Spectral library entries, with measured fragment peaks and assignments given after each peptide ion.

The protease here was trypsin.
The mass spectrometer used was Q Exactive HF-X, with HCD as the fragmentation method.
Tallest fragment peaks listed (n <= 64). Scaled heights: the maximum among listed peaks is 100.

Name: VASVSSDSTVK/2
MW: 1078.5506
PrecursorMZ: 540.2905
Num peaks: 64
101.0716 2
110.0723 1
115.0885 4
129.1041 6 y1-18
130.0879 2 y1-17
131.0834 6
136.0625 1
143.1197 12 a2
147.1145 6 y1
157.1341 2
159.0785 4
159.1150 5
160.0432 1
171.1150 12 b2
175.1199 1
183.1152 6
185.0933 2
187.1104 3
198.1260 4
201.1257 13
216.1367 1
217.0474 1
226.1216 15
229.1213 12
234.1475 5
239.1050 1
240.1376 6 b3-18
258.1481 5 b3
300.9522 2
311.2107 1
313.1537 3
319.1753 2
339.2050 2 b4-18
347.2325 1 y3
365.1893 1
368.6733 1
377.6786 1
386.1880 4
417.2018 5
417.6934 12
426.2053 100
434.2677 3 y4
446.2296 4 y9-18^2
452.2251 2
456.2378 2
483.7197 4
522.2915 2
523.2747 1
543.2687 4
608.2789 1
626.2889 25
636.3262 4 y6
723.3611 19 y7
736.3433 2
737.3242 5
754.3484 11
771.3618 2
822.4319 4 y8
833.3947 2
851.4034 29
909.4637 17 y9
921.4529 4
966.4324 4
980.5016 5 y10
Reliability: confident

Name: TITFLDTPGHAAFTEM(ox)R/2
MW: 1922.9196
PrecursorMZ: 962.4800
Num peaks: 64
106.9462 31
120.0823 12 immonium F
175.1215 18 y1
187.1467 45 a2
201.1262 9
215.1419 44 b2
221.1308 10 int(TF-28)
249.1266 23 int(TF)
258.1603 10 y2-64
298.1796 29 b3-18
300.9355 16
309.1862 8
316.1909 40 b3
322.1573 17 y2
351.2066 10
362.2133 11 int(ITF)
417.2581 13
445.2511 47 b4-18
463.2619 21 b4
477.2416 27 int(TFLD)
552.2479 10 y4
558.3394 15 b5-18
566.7709 16 y10^2
576.3466 10 b5
578.2930 8
585.3004 8 y11-64^2
617.2968 27 y11^2
673.3705 8 b6-18
691.3743 15 b6
699.3310 14
706.3601 11 y6-64
731.3577 12 y13^2
770.3608 15 y6
772.8912 11 y14-64^2
774.4080 9 b7-18
777.3990 14 y7-64
792.4242 13 b7
804.8889 21 y14^2
823.4091 20 y15-64^2
841.3972 21 y7
846.9048 9 y15-17^2
855.4116 34 y15^2
914.4598 7 y8-64
921.4742 14
930.4817 67 parent-64^2
931.4677 10
945.5082 11
953.4706 24 parent-18^2
978.4553 9 y8
1003.4949 8
1035.4851 11 y9
1068.5344 76 y10-64
1083.5559 9 b10
1132.5347 100 y10
1154.6069 8 b11
1169.5826 20 y11-64
1172.5927 15
1225.6283 9 b12
1233.5814 28 y11
1284.6105 28 y12-64
1348.6122 38 y12
1397.6914 9 y13-64
1428.7059 11
1461.7106 10 y13
Reliability: confident

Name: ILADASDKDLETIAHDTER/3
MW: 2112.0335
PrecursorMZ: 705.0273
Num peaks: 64
110.0730 9 immonium H
120.0823 6
129.1041 8
136.0774 10
143.1199 7
175.1213 18 y1
183.1516 11
187.0737 6 int(AD)
191.0840 5
199.1831 69 a2
201.1261 27 int(DL-28)
211.1467 9
227.1784 38 b2
229.1212 29 int(DL)
270.1492 5
300.1591 7 int(LAD)
316.1546 9
323.1626 6
324.1569 5
329.1555 10 y5^2
338.1850 6
351.1566 7
358.1842 7
364.6747 7 y6^2
385.7287 5
405.2144 10 y3
409.2270 9
471.7431 6 y8^2
498.7569 5
515.2856 14
520.2430 11 y4
547.2836 100
565.3190 6
581.7942 5
590.8000 33
619.3205 5
629.6375 16 y17^3
657.3039 22 y5
667.3337 19 y18^3
695.8560 7
696.3489 5
714.3680 9 y12^2
728.3416 27 y6
736.3829 25
770.4493 5
815.4007 12 y14^2
819.4216 6
841.4271 8 y7
850.9199 17 y15^2
878.4619 6
883.4185 21
908.4338 15 y16^2
934.9463 6 y17-18^2
942.4778 12 y8
943.9532 55 y17^2
996.5073 8
1000.4959 11 y18^2
1029.5638 7
1071.5210 7 y9
1093.5605 19
1100.5775 6
1180.5830 5
1184.6016 5 y10
1299.6339 6 y11
Reliability: confident

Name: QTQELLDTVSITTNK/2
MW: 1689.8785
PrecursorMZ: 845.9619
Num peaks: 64
100.0772 14
101.0725 33 a1
120.0824 14
129.1040 34 y1-18
130.0879 14 y1-17
136.0776 40
145.0990 31
147.1149 36 y1
173.0945 23
177.1037 15
185.0942 19
186.1266 18
212.1057 26 b2-18
218.1526 41
223.1106 21
230.1168 33 b2
242.1162 21
249.1625 20
258.1120 33 int(QE)
261.1592 25 y2
265.1217 14
290.1900 30
300.9330 21
309.1843 18
323.1390 32
333.1835 14
340.1649 17 b3-18
341.1494 37 b3-17
362.2081 28 y3
371.1964 15 int(QEL)
378.2087 16
463.2567 70 y4
469.2084 22 b4-18
470.1939 96 b4-17
487.2172 15 b4
513.2791 15
576.3412 13 y5
582.2923 14 b5-18
583.2792 37 b5-17
634.2933 82
663.3749 59 y6
696.3685 14 b6-17
699.3491 14
722.3932 14 y13-18^2
753.9025 16
754.4039 25
762.4487 15 y7
773.4783 16
819.4250 31
819.9247 35
827.4501 16
828.4459 30
836.9524 100 parent-18^2
863.4946 38 y8
883.9467 23
884.4476 33
965.4796 23
978.5223 89 y9
1008.9958 28
1091.6077 93 y10
1095.5376 19
1204.6890 39 y11
1333.7404 28 y12
1461.8085 14 y13
Reliability: confident

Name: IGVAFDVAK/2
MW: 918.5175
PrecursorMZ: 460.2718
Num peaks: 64
102.0566 33
120.0826 46 immonium F
129.1040 15 y1-18
130.0882 6 y1-17
140.0727 4
143.1199 10 a2
147.1149 11 y1
168.0674 4
169.1355 5
171.1152 30 b2
175.1213 60
183.1516 11
186.0941 8
197.1311 6
203.1051 21
211.1468 7
218.1533 12 y2
226.0858 6
228.1368 6 int(GVA)
231.1165 100
244.0957 9
249.1265 43
259.1109 29
270.1842 8 b3
271.1808 5
277.1210 6
288.2067 45
317.2230 11 y3
334.1432 12 int(AFD)
339.1712 4
345.7174 12
388.1545 7
401.2927 33
403.2410 17
407.2340 6
411.2758 4
432.2512 9 y4
433.2112 8 int(VAFD)
439.1674 4
457.1783 5
494.3034 8
498.3099 13
502.2004 5
504.2550 4
515.3369 64
516.3331 4
526.3069 6
579.3210 21 y5
589.3055 5
594.3320 6
595.3363 10
609.3423 9
615.2840 7
626.3708 19
627.3553 22
644.3810 64
650.3596 46 y6
655.3505 11
690.4286 24
708.4197 9
749.4272 17 y7
791.4514 5
805.4683 6
806.4515 67 y8
Reliability: confident